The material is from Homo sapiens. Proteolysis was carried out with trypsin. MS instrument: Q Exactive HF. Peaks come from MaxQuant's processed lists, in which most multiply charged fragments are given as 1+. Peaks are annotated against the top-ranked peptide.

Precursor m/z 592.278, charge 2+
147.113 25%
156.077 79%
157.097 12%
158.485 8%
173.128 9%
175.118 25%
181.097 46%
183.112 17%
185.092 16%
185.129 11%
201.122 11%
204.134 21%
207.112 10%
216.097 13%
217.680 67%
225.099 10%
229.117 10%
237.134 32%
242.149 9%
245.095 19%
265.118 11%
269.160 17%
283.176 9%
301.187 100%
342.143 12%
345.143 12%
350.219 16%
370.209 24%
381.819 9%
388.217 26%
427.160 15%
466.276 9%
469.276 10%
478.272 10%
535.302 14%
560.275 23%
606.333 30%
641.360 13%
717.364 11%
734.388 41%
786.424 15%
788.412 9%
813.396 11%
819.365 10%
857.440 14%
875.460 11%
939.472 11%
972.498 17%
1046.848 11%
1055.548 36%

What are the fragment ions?
* 147.113 = y1 +K
* 204.134 = y2 +G
* 301.187 = y3 +P
* 388.217 = y4 +S
* 939.472 = y9
* 245.095 = b2 +M(+15.99)P
* 283.176 = y3-H2O
* 370.209 = y4-H2O
* 242.149 = y5-H2O++
* 641.360 = y7-CH4SO
* 875.460 = y9-CH4SO
* 181.097 = b2-CH4SO
* 819.365 = b8-CH4SO
* 560.275 = p-CH4SO++

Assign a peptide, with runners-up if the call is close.
1. M(+15.99)PSFGM(+15.99)LSPGK	confident, 99%

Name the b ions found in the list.
b2.

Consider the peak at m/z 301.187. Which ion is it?
Identity of m/z 301.187: y3 - the last 3 residues (PGK), charge 1+.

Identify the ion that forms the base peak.
It is y3 at m/z 301.187: the last 3 residues (PGK), charge 1+.

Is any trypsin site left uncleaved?
It has none.